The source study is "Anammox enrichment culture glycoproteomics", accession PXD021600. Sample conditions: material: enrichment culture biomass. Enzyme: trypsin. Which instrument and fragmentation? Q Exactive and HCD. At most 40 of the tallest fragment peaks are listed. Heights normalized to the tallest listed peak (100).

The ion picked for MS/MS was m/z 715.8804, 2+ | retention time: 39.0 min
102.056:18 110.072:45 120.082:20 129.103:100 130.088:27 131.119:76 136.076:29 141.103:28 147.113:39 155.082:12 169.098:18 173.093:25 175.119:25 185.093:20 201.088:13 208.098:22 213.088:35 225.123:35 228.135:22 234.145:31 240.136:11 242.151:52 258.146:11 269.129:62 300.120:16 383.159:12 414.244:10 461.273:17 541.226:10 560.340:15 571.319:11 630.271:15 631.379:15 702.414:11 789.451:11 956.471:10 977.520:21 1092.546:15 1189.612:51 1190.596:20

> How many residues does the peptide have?
Its length is 14 residues.

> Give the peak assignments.
y1-H2O 129.103, b2 242.151, y12 1189.612, y1 147.113, b2-NH3 225.123, y2 234.145, y1-NH3 130.088, y10 977.520, y4 461.273, internal PDS 300.120, y5 560.340, y11 1092.546, y6 631.379, y7 702.414, y8 789.451

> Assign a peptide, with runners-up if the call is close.
* LQPDSTSAAVNISK (near certain)